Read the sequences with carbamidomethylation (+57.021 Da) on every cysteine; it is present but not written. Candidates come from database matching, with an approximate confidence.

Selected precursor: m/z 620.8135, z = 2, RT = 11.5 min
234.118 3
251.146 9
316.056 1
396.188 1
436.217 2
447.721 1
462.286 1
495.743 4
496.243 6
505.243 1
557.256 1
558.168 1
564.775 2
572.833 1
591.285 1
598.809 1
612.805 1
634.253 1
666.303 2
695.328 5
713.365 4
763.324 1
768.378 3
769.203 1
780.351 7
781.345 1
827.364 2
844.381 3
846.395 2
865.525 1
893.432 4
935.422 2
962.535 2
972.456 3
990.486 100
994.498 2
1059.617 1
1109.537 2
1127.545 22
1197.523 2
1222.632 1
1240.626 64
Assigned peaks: 436.217 (y4), 666.303 (y6 +TE), 780.351 (y7 +N), 893.432 (y8 +L), 990.486 (y9 +P), 495.743 (y9(2+)), 1127.545 (y10 +H), 251.146 (b2 +IH), 763.324 (y7-17), 972.456 (y9-18), 1109.537 (y10-18), 1240.626 (precursor)
Proposed peptides:
  IHPLNTESAMK: very strong
Modified residues: none
Share of listed intensity explained: 79%
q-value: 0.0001
Species: Periconia digitata
Termini: one end was not made by the enzyme
Order not shown by the fragments: T6-E7, S8-K11

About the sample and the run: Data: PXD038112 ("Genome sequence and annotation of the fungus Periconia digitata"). The analysed material came from Periconia digitata. Sample conditions: strain: Y3 (CNCM I-4278); material: mycelium. Proteins were proteolysed with trypsin. The peptides were measured on timsTOF Pro.